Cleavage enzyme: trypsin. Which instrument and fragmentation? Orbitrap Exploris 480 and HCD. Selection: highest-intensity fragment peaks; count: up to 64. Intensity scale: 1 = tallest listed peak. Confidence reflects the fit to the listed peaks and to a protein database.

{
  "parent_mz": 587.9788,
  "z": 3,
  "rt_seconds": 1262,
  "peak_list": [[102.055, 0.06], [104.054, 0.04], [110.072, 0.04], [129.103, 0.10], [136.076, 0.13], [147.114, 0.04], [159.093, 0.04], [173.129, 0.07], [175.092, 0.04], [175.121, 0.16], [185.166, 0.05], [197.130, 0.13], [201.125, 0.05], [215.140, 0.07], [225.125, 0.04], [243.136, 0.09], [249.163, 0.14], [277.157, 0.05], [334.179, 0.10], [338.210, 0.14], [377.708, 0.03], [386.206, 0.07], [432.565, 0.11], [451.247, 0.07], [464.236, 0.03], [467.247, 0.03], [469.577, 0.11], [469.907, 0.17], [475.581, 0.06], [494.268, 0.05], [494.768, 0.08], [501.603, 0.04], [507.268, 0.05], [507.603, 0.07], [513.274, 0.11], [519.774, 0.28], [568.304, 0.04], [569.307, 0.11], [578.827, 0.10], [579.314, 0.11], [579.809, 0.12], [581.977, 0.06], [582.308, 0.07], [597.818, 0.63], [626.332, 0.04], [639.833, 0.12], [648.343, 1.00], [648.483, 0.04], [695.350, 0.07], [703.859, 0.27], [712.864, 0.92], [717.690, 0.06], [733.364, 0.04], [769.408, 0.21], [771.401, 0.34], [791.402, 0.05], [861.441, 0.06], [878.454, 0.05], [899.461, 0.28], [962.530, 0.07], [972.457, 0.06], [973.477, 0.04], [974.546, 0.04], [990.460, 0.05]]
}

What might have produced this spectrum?
#1 (-17.03)-QLLETGVHFGHQTRR: high

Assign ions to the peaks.
175.121 is y1, 377.708 is y6++, 451.247 is y7++, 519.774 is y8++, 569.307 is y9++, 597.818 is y10++, 648.343 is y11++, 712.864 is y12++, 475.581 is y12+++, 769.408 is y13++, 513.274 is y13+++, 225.125 is b2, 338.210 is b3, 467.247 is b4, 568.304 is b5, 861.441 is b8, 639.833 is y11-NH3++, 703.859 is y12-H2O++, 197.130 is a2, 581.977 is p-H2O+++, 582.308 is p-NH3+++, 215.140 is int(LE-CO), 243.136 is int(LE), 102.055 is imm E, 110.072 is imm H